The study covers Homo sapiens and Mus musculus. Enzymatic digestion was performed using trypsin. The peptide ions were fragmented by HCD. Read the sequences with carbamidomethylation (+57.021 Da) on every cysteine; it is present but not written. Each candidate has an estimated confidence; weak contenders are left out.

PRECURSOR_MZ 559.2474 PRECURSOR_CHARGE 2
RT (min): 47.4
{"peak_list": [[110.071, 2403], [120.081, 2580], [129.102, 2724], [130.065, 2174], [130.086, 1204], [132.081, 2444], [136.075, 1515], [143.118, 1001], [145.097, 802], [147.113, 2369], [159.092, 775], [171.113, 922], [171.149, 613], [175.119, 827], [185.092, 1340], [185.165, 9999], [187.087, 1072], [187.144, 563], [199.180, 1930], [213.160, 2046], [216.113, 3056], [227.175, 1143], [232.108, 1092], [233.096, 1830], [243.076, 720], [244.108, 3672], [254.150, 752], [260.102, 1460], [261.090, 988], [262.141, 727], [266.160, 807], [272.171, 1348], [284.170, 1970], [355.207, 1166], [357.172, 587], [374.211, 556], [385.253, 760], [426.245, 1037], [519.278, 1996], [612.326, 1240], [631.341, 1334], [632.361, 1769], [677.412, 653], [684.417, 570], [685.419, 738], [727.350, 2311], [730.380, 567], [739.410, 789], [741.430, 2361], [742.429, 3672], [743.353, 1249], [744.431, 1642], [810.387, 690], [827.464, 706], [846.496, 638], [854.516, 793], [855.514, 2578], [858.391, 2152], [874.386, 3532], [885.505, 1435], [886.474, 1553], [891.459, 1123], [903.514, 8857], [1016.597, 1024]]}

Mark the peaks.
y1 +K 147.113; y2 +H 284.170; y3 +A 355.207; y4 +A 426.245; y5 +W 612.326; y6 +D 727.350; y7 +M(+15.99) 874.386; b2 +GW 244.108; y1-H2O 129.102; y1-NH3 130.086; y2-H2O 266.160; y7-CH4SO 810.387; a2 216.113; imm. H 110.071; imm. W 159.092

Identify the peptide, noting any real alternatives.
GWM(+15.99)DWAAHK [secure, 99%]